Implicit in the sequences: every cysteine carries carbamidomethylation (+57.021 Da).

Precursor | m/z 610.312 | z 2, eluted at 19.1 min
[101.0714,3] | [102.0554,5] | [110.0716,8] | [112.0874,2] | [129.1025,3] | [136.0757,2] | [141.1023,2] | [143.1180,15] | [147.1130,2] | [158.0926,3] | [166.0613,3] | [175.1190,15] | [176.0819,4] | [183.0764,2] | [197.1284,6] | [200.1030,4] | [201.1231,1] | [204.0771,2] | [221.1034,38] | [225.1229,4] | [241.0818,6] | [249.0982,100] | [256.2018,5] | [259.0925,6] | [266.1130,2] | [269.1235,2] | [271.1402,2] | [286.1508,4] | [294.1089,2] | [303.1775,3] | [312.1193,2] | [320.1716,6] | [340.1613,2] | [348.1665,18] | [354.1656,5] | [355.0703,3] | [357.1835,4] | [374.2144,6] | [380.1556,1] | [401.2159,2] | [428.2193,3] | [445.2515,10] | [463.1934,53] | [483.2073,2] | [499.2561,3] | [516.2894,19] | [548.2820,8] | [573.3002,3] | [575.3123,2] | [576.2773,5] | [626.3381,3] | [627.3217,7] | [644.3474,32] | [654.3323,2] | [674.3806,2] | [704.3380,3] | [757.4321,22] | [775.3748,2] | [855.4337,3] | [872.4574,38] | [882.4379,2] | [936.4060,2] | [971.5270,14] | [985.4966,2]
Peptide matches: {"[-17.0265]-QHVDIQAAAQR": 0.99}
Modifications: cyclisation to pyroglutamate on the N-terminus | Elemental formula: C51H82N18O17 | Calculated mass: 1218.6105 Da | Matched intensity: 79% | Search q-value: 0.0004 | Precursor neutral mass: 1218.609 Da
Marked peaks: y1 +R at 175.1190, y2 +Q at 303.1775, y3 +A at 374.2144, y4 +A at 445.2515, y5 +A at 516.2894, y6 +Q at 644.3474, y7 +I at 757.4321, y8 +D at 872.4574, y9 +V at 971.5270, b2 +[-17.0265]-QH at 249.0982, b3 +V at 348.1665, b4 +D at 463.1934, b5 +I at 576.2773, b6 +Q at 704.3380, b7 +A at 775.3748, y1-NH3 at 158.0926, y2-NH3 at 286.1508, y6-NH3 at 627.3217, y8-NH3 at 855.4337, a2 at 221.1034, a3 at 320.1716, a5 at 548.2820, int. QA at 200.1030, int. QAA at 271.1402, Imm-Q at 101.0714, Imm-H at 110.0716, Imm-R-NH3 at 112.0874

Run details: The sample was taken from Methylomonas sp. Cell lysate proteins (100 µg) in TEAB reduced with DTT, alkylated with IAA, trypsin-digested, desalted on Oasis HLB; nanoLC on PepMap C18 50 cm, 130 min gradient; Q Exactive Plus positive mode, data-dependent top 12. Experimental condition: strain: DH-1; material: cells; medium: nitrate mineral salts medium with 20% methane. Cleaved with trypsin. Note that the data were acquired on Q Exactive Plus with HCD fragmentation.